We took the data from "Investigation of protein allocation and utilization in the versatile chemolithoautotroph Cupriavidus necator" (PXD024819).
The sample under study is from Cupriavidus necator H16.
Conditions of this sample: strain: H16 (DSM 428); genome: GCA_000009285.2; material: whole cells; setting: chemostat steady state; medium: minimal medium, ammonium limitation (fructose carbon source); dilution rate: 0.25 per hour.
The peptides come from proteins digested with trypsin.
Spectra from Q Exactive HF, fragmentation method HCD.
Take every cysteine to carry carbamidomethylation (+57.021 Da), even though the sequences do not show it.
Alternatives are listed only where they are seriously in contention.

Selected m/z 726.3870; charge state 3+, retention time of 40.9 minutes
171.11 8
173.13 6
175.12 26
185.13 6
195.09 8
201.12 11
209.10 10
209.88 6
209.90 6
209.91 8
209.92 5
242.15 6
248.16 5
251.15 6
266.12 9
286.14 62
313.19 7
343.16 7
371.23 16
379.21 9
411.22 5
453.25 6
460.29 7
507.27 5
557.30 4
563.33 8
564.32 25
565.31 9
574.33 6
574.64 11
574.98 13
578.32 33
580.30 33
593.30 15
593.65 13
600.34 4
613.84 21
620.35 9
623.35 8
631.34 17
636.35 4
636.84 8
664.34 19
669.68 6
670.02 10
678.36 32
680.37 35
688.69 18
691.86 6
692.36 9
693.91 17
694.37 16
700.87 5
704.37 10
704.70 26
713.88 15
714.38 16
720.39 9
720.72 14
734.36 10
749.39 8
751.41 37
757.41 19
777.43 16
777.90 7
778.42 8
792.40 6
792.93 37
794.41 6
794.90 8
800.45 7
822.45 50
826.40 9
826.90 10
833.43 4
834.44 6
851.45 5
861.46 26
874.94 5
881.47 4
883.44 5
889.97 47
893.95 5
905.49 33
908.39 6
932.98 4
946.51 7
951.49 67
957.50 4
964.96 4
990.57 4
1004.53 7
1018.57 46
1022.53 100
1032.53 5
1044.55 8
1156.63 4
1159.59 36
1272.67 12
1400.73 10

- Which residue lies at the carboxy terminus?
  Arginine (R).

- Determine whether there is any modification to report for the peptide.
  No modification to report.

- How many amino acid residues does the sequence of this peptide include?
  Residue count: 21.

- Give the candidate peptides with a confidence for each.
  {"LGDIGHAIQIHAEAAGYSVVR": 0.99}

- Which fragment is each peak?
  y10 = 1022.53, y9 = 951.49, b3 = 286.14, y8 = 822.45, y17++ = 889.97, b10 = 1018.57, y7 = 751.41, y15++ = 792.93, y11 = 1159.59, y6 = 680.37, y11++ = 580.30, b9 = 905.49, b11++ = 578.32, b13++ = 678.36, y16++ = 861.46, y1 = 175.12, b12++ = 613.84, y14++ = 757.41, b7 = 664.34, y20+++ = 688.69, y18+++ = 631.34, b14++ 13C = 714.38, b8 = 777.43, b6 = 593.30, b14++ = 713.88, prec-NH3+++ = 720.72, y12 = 1272.67, internal HA = 209.10, y19+++ 13C = 670.02, y13 = 1400.73, y13-NH3++ = 692.36, internal GHA = 266.12, internal QIH = 379.21, a6 = 565.31, prec-H2O+++ = 720.39, b2 = 171.11, y12++ = 636.84, y5 = 623.35, b15++ = 749.39, internal GH = 195.09, internal GDIG = 343.16, y18++ = 946.51, y10-H2O = 1004.53, y4 = 460.29, b16++ = 777.90, internal AIQ = 313.19, y19+++ = 669.68, y13-H2O++ = 691.86, internal IQ = 242.15, internal AI = 185.13, b9++ = 453.25, internal IH = 251.15, b18-H2O++ = 893.95, y20++ = 1032.53, y13++ = 700.87, a7 = 636.35, a10 = 990.57